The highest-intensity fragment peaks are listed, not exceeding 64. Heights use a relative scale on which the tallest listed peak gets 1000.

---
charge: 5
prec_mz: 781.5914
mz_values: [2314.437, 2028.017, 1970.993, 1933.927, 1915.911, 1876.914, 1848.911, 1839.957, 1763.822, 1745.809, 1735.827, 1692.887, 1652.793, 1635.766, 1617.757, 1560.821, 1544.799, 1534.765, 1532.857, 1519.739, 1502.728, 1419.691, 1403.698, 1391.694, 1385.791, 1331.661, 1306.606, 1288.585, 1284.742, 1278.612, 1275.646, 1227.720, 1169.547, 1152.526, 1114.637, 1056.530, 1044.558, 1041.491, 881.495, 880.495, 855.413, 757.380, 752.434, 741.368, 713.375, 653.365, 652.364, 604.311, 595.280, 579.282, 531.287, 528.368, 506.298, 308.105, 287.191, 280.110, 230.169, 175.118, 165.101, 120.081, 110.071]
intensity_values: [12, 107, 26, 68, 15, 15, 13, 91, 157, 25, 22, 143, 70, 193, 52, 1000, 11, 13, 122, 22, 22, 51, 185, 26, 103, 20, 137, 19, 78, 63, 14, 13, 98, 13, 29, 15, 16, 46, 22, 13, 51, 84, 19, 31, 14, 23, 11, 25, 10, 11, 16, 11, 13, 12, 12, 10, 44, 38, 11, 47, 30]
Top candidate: [TMT6plex]-EGSTHNWQHITDQIGMFC[Carbamidomethyl]FTGLK[TMT6plex]PEQVER (confidence 99%)
Molecular formula: C166[13C]8H265N45[15N]2O51S2 | Theoretical neutral mass: 3902.9238 Da | Backbone bonds with an ion: 21 of 28 | Measured neutral mass: 3902.921 Da | Residues whose order the peaks leave open: E1-T4, T11-D12, P24-E25, Q26-E28
Peaks accounted for:
y1	175.118
y4	531.287
y6	757.380
y7	1114.637
y8	1227.720
y9	1284.742
y10	1385.791
y11	1532.857
y12	1692.887
y13	1839.957
y14	1970.993
y15	2028.017
b4	604.311
b5	741.368
b6	855.413
b7	1041.491
b8	1169.547
b9	1306.606
b10	1419.691
b12	1635.766
b13	1763.822
b14	1876.914
b15	1933.927
b8-NH3	1152.526
b11-H2O	1502.728
b12-H2O	1617.757
b13-H2O	1745.809
b15-H2O	1915.911
a5	713.375
a9	1278.612
a10	1391.694
a13	1735.827
a14	1848.911
internal FC[Carbamidomethyl]-CO	280.110
internal FC[Carbamidomethyl]	308.105
internal GLK[TMT6plex]	528.368
immonium H	110.071
immonium F	120.081
cleaved tag	230.169

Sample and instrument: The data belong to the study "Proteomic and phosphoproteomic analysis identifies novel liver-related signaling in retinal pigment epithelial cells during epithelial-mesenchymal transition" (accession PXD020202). Sample origin: Homo sapiens. Experimental condition: strain: hiPSC-derived retinal pigment epithelium (from IMR-90 fibroblast iPSCs); material: cells. Proteins were proteolysed with trypsin. The measurements were made on Q Exactive. The peak lists were processed by MaxQuant, which moves fragments of known charge to their 1+ m/z.